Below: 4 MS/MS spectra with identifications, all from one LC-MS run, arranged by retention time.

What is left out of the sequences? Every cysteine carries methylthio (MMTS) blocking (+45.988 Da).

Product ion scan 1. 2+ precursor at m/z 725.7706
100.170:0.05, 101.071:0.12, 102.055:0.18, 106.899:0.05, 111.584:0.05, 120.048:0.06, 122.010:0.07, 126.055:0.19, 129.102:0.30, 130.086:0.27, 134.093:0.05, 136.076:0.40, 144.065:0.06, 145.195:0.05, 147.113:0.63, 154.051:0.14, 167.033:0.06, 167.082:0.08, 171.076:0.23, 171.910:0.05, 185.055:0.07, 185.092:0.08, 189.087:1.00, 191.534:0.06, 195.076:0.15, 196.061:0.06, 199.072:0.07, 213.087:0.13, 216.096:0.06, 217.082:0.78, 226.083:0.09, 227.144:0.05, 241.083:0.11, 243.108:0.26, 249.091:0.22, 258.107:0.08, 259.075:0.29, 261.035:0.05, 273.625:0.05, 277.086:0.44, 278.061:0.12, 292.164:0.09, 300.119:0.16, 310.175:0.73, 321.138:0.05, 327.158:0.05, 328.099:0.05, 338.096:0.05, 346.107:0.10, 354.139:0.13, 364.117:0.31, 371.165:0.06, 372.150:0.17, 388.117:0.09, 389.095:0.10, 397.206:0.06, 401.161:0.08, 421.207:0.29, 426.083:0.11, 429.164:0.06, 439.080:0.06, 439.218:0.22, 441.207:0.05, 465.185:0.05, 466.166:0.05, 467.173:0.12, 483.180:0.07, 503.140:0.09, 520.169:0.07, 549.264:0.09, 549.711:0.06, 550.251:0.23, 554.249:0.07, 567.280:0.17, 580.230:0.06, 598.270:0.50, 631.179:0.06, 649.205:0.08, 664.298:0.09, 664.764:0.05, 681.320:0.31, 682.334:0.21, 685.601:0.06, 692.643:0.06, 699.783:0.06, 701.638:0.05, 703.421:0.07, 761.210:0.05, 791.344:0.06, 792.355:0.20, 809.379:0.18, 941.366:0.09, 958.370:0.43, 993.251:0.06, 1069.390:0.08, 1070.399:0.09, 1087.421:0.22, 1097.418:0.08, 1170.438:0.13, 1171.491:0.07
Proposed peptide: SEM[Oxidation]ECQNQEYK [confident]
Labelled peaks:
y1 147.113
y2 310.175
y3 439.218
y4 567.280
y5 681.320
y6 809.379
y7 958.370
y8 1087.421
b2 217.082
b3 364.117
y1-H2O 129.102
y1-NH3 130.086
y2-H2O 292.164
y3-H2O 421.207
y4-H2O 549.264
y4-NH3 550.251
y5-NH3 664.298
y6-NH3 792.355
y8-NH3 1070.399
b2-H2O 199.072
b3-CH4SO 300.119
b3-H2O 346.107
b4-CH4SO 429.164
a2 189.087
int QN 243.108
int EM[Oxidation]-CO 249.091
int QE 258.107
int EM[Oxidation]-H2O 259.075
int EM[Oxidation] 277.086
int CQ 278.061
int NQE-H2O 354.139
int QNQ 371.165
int NQE 372.150
int M[Oxidation]EC 426.083
imm. Q 101.071
imm. E 102.055
imm. Y 136.076

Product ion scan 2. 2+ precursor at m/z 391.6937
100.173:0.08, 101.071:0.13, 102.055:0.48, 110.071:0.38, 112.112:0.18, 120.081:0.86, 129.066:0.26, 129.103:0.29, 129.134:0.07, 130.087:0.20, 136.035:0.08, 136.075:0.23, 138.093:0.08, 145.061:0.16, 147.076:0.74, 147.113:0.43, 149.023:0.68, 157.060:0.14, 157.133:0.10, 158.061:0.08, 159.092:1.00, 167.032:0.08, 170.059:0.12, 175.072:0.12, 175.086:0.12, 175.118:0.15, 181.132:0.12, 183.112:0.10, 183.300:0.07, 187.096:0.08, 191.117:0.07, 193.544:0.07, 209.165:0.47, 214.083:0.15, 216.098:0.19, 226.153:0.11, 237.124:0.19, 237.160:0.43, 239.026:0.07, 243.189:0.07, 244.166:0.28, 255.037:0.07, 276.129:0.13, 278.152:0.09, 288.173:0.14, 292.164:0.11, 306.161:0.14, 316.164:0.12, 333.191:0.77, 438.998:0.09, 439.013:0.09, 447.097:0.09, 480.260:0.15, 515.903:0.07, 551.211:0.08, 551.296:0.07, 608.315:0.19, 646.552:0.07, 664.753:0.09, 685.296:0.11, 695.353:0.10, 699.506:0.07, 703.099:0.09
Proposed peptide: SSGAFWK [fairly confident]
Labelled peaks:
y1 147.113
y2 333.191
y3 480.260
y4 551.296
y5 608.315
y6 695.353
b2 175.072
y1-H2O 129.103
y1-NH3 130.087
y2-NH3 316.164
b2-H2O 157.060
b3-H2O 214.083
a2 147.076
int SGA 216.098
imm. F 120.081
imm. W 159.092

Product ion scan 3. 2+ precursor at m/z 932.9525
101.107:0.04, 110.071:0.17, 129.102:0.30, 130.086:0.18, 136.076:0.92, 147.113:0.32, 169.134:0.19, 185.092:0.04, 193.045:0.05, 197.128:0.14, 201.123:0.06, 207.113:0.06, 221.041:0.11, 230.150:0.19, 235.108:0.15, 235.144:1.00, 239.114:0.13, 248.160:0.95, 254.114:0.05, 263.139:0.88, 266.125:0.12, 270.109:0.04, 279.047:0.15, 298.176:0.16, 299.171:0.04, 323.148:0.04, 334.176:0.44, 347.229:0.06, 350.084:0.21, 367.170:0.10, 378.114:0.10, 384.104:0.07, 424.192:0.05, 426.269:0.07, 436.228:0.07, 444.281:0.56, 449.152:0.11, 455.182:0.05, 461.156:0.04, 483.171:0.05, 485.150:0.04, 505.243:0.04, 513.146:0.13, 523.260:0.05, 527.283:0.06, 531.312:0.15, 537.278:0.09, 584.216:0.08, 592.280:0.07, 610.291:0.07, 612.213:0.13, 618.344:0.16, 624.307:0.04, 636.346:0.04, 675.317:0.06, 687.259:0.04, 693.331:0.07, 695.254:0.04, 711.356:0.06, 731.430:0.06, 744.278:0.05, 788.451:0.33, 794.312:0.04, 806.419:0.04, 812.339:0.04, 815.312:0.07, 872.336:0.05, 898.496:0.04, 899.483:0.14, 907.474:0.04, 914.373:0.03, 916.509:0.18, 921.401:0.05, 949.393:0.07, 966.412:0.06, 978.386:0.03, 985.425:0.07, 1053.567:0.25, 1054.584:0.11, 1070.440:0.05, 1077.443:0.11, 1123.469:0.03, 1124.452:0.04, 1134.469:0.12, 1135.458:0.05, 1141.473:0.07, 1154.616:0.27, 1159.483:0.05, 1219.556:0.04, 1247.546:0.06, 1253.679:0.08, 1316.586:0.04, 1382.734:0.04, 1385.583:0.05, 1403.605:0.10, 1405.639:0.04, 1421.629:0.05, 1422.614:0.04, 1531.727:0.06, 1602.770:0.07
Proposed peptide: VYACEVTHQGLSSPVTK [confident]
Labelled peaks:
y1 147.113
y2 248.160
y3 347.229
y4 444.281
y5 531.312
y6 618.344
y7 731.430
y8 788.451
y9 916.509
y10 1053.567
y10^2 527.283
y11 1154.616
y12 1253.679
y13 1382.734
y14 1531.727
y15 1602.770
b2 263.139
b3 334.176
b4 483.171
b5 612.213
b7 812.339
b8 949.393
b9 1077.443
b10 1134.469
b11 1247.546
b13 1421.629
y1-H2O 129.102
y1-NH3 130.086
y2-H2O 230.150
y4-H2O 426.269
y9-H2O 898.496
y9-NH3 899.483
b7-H2O 794.312
b12-H2O 1316.586
b13-H2O 1403.605
a2 235.144
a8 921.401
a11 1219.556
int PV-CO 169.134
int SP 185.092
int AC-CO 193.045
int PV 197.128
int VT 201.123
int YA-CO 207.113
int AC 221.041
int YA 235.108
int TH 239.114
int HQ 266.125
int CE 279.047
int PVT 298.176
int QGL 299.171
int HQG 323.148
int ACE 350.084
int THQ 367.170
int CEV 378.114
int YAC 384.104
int THQG 424.192
int HQGL 436.228
int ACEV 449.152
int YACE 513.146
imm. K 101.107
imm. H 110.071
imm. Y 136.076

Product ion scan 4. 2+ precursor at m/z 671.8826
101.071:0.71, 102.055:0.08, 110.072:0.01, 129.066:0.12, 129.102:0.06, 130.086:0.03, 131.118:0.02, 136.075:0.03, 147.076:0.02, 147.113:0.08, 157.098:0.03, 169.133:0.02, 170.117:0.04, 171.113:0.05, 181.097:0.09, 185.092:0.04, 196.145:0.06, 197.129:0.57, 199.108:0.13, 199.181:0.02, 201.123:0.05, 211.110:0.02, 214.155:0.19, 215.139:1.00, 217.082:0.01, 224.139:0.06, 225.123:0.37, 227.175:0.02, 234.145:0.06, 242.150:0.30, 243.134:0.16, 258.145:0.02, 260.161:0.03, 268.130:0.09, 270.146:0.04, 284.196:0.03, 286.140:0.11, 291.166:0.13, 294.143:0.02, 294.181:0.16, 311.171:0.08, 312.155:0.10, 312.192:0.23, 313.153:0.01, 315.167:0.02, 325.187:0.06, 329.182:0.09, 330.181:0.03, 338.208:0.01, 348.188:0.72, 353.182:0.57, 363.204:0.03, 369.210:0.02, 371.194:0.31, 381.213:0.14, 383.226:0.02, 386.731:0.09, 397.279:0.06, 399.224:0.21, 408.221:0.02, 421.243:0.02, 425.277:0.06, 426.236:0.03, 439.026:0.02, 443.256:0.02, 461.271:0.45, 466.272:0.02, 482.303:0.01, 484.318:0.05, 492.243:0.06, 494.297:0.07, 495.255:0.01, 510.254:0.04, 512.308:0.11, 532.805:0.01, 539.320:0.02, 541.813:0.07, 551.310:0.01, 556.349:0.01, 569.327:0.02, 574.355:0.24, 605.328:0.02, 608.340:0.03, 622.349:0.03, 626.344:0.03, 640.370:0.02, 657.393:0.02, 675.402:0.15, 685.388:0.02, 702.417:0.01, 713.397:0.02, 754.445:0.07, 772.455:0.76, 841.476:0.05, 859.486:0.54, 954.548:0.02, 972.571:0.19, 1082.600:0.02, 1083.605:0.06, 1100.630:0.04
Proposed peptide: EIQLSPTLIGGSK [confident]
Labelled peaks:
y1 147.113
y2 234.145
y3 291.166
y4 348.188
y5 461.271
y6 574.355
y7 675.402
y7^2 338.208
y8 772.455
y8^2 386.731
y9 859.486
y10 972.571
y11 1100.630
b2 243.134
b3 371.194
y1-H2O 129.102
y1-NH3 130.086
y4-H2O 330.181
y5-H2O 443.256
y6-H2O 556.349
y7-H2O 657.393
y8-H2O 754.445
y9-H2O 841.476
y9-H2O^2 421.243
y11-NH3 1083.605
y11-H2O^2 541.813
b2-H2O 225.123
b3-H2O 353.182
a1 102.055
a2 215.139
int SP-CO 157.098
int IG 171.113
int PT-H2O 181.097
int SP 185.092
int PT 199.108
int LI-CO 199.181
int LS 201.123
int IQ-CO 214.155
int LI 227.175
int IQ 242.150
int SPT-H2O 268.130
int LIG 284.196
int SPT 286.140
int PTL-H2O 294.181
int QLS-H2O 311.171
int PTL 312.192
int IGGS 315.167
int QLS 329.182
int LSPT 399.224
int PTLI 425.277
int QLSP 426.236
int PTLIGG 539.320
imm. Q 101.071

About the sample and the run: The peptides come from proteins digested with trypsin. The instrument in this experiment was LTQ Orbitrap Velos; ions were fragmented by HCD.